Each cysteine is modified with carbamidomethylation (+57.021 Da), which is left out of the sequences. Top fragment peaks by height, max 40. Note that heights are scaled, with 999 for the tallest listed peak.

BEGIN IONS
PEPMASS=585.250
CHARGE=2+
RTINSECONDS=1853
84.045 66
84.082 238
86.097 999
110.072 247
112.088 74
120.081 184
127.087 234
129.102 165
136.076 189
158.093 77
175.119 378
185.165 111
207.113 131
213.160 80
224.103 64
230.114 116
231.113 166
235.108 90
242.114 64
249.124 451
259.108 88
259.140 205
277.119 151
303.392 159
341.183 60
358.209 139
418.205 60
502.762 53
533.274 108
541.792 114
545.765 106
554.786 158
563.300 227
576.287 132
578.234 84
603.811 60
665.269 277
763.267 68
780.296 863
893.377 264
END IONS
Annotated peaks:
  175.119 y1 +R
  418.205 y3 +NE
  578.234 y4 +C
  665.269 y5 +S
  780.296 y6 +D
  893.377 y7 +I
  277.119 b2 +EF
  158.093 y1-NH3
  763.267 y6-NH3
  259.108 b2-H2O
  249.124 a2
  84.045 imm. E-H2O
  86.097 imm. L/I
  112.088 imm. R-NH3
  120.081 imm. F
Candidate sequences: {"EFIDSCNER": 0.99}
Modified residues: only the fixed ones; Formula: C47H72N14O19S; Monoisotopic mass: 1168.4819 Da; Matched intensity: 54%; Backbone bonds with an ion: 6 of 8; Stretches of unproven order: E1-F2, N7-E8

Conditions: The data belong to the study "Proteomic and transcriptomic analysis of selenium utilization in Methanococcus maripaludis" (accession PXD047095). The specimen is from Methanococcus maripaludis. Sample details: strain: JJ (DSM 2067); genome: CP026606; material: cells; medium: McSe medium. Proteins were digested with trypsin. MS/MS on Q Exactive, fragmentation by HCD.